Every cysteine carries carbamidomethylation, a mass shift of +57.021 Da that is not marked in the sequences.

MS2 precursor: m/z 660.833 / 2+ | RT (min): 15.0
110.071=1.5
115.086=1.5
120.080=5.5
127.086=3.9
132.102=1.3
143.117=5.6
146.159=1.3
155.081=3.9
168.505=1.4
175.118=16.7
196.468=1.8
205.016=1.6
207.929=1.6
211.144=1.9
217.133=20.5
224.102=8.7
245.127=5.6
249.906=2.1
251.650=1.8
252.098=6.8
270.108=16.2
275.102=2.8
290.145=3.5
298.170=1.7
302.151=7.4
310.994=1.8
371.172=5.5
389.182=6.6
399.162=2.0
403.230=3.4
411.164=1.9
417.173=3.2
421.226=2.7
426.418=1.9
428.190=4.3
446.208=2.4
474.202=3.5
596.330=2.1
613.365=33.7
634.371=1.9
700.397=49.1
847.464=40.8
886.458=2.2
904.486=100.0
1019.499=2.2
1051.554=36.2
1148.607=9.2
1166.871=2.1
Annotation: 904.486 [y8], 700.397 [y6], 847.464 [y7], 1051.554 [y9], 613.365 [y5], 217.133 [internal-PF-CO], 175.118 [y1], 270.108 [b3], 1148.607 [y10], 302.151 [internal-GPF], 252.098 [b3-H2O], 389.182 [a4], 245.127 [internal-PF], 120.080 [imm F], 127.086 [internal-GP-CO], 155.081 [internal-GP], 290.145 [y2], 403.230 [y3], 417.173 [b4], 399.162 [b4-H2O], 211.144 [internal-PL]
Candidate peptides:
1. DGPFGFSPLIDR 99%
Mods: none; Bonds covered: 9 of 11; Precursor neutral mass: 1319.651 Da

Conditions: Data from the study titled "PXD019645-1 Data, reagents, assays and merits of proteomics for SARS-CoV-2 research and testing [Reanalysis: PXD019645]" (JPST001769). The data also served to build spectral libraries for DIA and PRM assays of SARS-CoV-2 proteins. Cell line proteomes, likely fractionated for deep coverage and in part stable isotope labelled; LC-MS/MS on Orbitrap Fusion Lumos; reprocessed with MaxQuant. Digest: trypsin. Measured on Orbitrap Fusion Lumos.